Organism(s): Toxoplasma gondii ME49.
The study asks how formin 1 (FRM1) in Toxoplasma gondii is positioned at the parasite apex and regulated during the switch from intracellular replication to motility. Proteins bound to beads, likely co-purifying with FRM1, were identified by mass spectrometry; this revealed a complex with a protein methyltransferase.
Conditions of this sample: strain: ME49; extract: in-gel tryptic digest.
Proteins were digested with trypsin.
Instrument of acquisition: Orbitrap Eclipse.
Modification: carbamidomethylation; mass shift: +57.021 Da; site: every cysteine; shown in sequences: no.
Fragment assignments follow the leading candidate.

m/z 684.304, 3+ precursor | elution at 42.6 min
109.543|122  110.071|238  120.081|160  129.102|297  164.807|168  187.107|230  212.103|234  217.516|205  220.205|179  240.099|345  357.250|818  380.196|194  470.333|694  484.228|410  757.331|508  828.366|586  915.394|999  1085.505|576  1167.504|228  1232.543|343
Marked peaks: y4 at 484.228, y7 +SAD at 757.331, y8 +A at 828.366, y9 +S at 915.394, y11 +GL at 1085.505, b2-H2O at 240.099, imm(H) at 110.071, imm(F) at 120.081
Peptide: EQTTTEEFGLSASADGHDR
Confidence in the match: 0.90
Modifications: none | Formula: C83H127N25O36 | Explained intensity: 51% | Bonds covered: 5 of 18 | Protein match: Ubiquitin carboxyl-terminal hydrolase family 2 protein (TGME49_289330, S8F383) | Location: 1447-1465 | Species: Toxoplasma gondii | Residues the ladder does not order: E1-F8, G9-L10, S13-D15, G16-R19